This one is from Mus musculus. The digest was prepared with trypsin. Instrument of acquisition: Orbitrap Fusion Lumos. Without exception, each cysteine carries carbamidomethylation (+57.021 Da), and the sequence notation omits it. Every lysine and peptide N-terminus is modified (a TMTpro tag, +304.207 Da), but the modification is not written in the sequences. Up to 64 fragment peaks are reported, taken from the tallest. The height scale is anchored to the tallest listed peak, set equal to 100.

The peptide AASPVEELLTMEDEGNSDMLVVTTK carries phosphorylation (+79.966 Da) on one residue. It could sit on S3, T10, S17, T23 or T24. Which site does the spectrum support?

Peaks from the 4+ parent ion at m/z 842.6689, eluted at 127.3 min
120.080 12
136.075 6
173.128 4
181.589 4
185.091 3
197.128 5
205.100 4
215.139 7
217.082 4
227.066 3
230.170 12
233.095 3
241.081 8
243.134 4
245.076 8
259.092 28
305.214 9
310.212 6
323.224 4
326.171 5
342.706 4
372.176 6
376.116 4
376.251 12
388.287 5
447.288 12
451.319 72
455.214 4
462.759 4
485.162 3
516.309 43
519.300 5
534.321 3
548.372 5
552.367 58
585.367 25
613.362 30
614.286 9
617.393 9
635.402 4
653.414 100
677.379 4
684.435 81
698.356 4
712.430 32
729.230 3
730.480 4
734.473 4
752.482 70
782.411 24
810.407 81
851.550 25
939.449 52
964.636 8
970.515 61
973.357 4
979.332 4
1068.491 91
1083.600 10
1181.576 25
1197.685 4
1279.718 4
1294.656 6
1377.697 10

S3 is the site: AAS(ph)PVEELLTMEDEGNSDMLVVTTK. Supporting ion data: b3 at 614.286, b5 at 810.407 and b6 at 939.449. Fit: S3, not T10. Looking at b3 at 614.286, b5 at 810.407 and b6 at 939.449, the match is with S3, not with S17. The signal assigned to y3 at 653.414, y4 at 752.482 and b5 at 810.407 is compatible with S3 and not with T23.

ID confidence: secure
Fragment ions:
y3 653.414
b7 1068.491
b5 810.407
y1 451.319
y4 752.482
b7-H3PO4 970.515
y2 552.367
b6 939.449
b3-H3PO4 516.309
b5-H3PO4 712.430
b4-H3PO4 613.362
internal EE 259.092
b8 1181.576
y5 851.550
a5 782.411
b2 447.288
b1 376.251
b8-H3PO4 1083.600
y22^2 1377.697
b3 614.286
whole tag 305.214
internal EE-H2O 241.081
internal ED 245.076
y6 964.636
internal LT 215.139
b9 1294.656
internal EEL 372.176
internal PVE 326.171
internal PV 197.128
internal TM-CO 205.100
internal ED-CO 217.082
internal EL 243.134
internal MED 376.116
y9-H2O 1279.718
y4-H2O 734.473
internal PVEE 455.214
y3-H2O 635.402
internal ED-H2O 227.066
internal TM 233.095